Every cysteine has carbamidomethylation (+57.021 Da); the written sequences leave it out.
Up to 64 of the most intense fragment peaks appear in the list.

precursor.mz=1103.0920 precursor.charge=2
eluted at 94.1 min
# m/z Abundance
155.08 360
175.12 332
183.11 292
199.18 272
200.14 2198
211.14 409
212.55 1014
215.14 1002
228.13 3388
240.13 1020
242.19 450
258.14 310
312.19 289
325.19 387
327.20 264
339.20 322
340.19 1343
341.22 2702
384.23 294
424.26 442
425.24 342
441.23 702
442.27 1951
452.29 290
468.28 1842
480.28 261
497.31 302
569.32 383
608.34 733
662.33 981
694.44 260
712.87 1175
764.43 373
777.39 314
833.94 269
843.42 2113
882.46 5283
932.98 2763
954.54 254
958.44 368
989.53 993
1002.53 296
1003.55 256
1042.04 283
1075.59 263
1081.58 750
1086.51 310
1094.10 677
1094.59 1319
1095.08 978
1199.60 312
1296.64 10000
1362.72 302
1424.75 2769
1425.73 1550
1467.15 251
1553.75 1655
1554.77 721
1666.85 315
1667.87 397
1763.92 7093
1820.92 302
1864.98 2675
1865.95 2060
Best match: NLITPLEKPLQN(deam)FTLCFR (95%)
Mods: deamidation on N12 | Molecular formula: C101H161N25O28S | Organism: Homo sapiens | Precursor neutral mass: 2204.169 Da
Peak annotations: y1 at 175.12, a2 at 200.14, int PL at 211.14, int IT at 215.14, b2 at 228.13, int EK-H2O at 240.13, int EK at 258.14, int ITP at 312.19, int PLQ at 339.20, int PLE at 340.19, b3 at 341.22, b4-H2O at 424.26, b4-NH3 at 425.24, int TPLE at 441.23, b4 at 442.27, int PLEK at 468.28, y11^2 at 712.87, b7-NH3 at 764.43, y12^2 at 777.39, y13^2 at 833.94, y6 at 843.42, y14^2 at 882.46, y15^2 at 932.98, y7 at 958.44, y16^2 at 989.53, y8 at 1086.51, precursor-H2O^2 at 1094.10, precursor-NH3^2 at 1094.59, y9 at 1199.60, y10 at 1296.64, y11 at 1424.75, y13 at 1666.85, y14 at 1763.92, y15 at 1864.98

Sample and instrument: The sample was obtained from Homo sapiens. The sample: material: lung tissue; clinical group: adjacent non-malignant lung tissue; method: nanoLC-MS/MS, Q Exactive Plus, data-dependent, label-free. Fragmentation used: HCD.